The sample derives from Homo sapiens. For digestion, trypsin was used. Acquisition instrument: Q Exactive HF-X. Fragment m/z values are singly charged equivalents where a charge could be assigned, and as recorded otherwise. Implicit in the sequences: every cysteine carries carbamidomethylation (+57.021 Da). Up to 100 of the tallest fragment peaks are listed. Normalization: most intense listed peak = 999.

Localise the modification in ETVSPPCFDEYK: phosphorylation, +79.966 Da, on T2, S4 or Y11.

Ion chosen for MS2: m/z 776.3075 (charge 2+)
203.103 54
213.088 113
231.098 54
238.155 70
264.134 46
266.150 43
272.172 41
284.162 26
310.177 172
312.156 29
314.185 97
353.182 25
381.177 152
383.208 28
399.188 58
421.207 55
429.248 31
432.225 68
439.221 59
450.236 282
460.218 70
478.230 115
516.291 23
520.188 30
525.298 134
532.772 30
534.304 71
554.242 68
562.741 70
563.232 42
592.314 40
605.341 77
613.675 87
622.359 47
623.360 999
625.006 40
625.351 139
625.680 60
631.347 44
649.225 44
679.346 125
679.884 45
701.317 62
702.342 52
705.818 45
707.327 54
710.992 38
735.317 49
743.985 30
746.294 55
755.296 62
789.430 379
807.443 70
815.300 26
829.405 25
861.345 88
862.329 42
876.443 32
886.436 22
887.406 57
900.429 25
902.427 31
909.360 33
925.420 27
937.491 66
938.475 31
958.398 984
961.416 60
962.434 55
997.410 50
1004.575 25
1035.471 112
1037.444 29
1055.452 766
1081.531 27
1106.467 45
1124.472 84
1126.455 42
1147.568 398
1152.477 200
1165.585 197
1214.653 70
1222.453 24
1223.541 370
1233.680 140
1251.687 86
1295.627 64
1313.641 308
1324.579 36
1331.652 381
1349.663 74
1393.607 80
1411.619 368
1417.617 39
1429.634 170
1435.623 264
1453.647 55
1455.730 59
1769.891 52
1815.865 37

S4 fits b2 at 231.098 and y9 at 1222.453; the alternative, T2, fails to. Putting the modification on S4 matches y2 at 310.177, y7 at 958.398 and y8 at 1055.452; putting it on Y11 does not. The site is S4, that is, ETVS[+79.9663]PPCFDEYK.

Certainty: confident, 99%
Peak annotations: 958.398: y7, 1055.452: y8, 1223.541: y10-H3PO4, 310.177: y2, 213.088: b2-H2O, 861.345: y6, 1124.472: y9-H3PO4, 562.741: y9-H3PO4²⁺, 554.242: y4, 701.317: y5, 439.221: y3, 399.188: b4-H3PO4, 421.207: y3-H2O, 231.098: b2, 203.103: a2, 1324.579: y11-H3PO4, 520.188: int. PCFD, 1037.444: y8-H2O, 312.156: b3-H2O, 1222.453: y9